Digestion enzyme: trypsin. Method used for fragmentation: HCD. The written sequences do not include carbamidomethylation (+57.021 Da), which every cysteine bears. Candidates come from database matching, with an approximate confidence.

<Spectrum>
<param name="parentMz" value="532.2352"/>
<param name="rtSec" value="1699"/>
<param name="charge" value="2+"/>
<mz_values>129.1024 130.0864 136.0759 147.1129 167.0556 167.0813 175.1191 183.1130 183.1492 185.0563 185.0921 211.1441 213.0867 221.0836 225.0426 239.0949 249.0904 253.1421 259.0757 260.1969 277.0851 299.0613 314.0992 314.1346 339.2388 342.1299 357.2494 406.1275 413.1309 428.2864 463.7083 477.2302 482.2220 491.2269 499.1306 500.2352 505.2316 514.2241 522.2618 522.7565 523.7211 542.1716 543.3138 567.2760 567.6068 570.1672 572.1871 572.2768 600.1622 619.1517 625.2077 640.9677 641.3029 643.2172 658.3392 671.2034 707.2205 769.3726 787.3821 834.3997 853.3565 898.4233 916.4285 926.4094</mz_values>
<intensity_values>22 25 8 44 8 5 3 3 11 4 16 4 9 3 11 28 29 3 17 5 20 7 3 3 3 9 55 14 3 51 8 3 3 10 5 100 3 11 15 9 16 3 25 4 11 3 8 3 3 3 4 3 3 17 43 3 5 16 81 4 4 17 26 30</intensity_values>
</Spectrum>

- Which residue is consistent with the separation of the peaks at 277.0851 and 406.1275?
  gap=129.0424; residue=glutamate (E); residue mass=129.0426

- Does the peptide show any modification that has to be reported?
  Yes - oxidation on M1.

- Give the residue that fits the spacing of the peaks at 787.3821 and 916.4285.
  The residue mass of glutamate (E) is 129.0426, which matches the gap of 129.0464.

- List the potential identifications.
  - M[+15.9949]EEDDAPIK, probability 99%

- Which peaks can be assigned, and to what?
  y1 at 147.1129, y2 at 260.1969, y3 at 357.2494, y4 at 428.2864, y5 at 543.3138, y6 at 658.3392, y7 at 787.3821, y8 at 916.4285, b2 at 277.0851, b3 at 406.1275, b6 at 707.2205, y1-H2O at 129.1024, y1-NH3 at 130.0864, y3-H2O at 339.2388, y7-H2O at 769.3726, y8-H2O at 898.4233, b2-CH4SO at 213.0867, b2-H2O at 259.0757, b3-CH4SO at 342.1299, b5-CH4SO at 572.1871, b6-CH4SO at 643.2172, b8-CH4SO at 853.3565, a2 at 249.0904, prec-CH4SO++ at 500.2352, prec-NH3++ at 523.7211, int(PI-CO) at 183.1492, int(PI) at 211.1441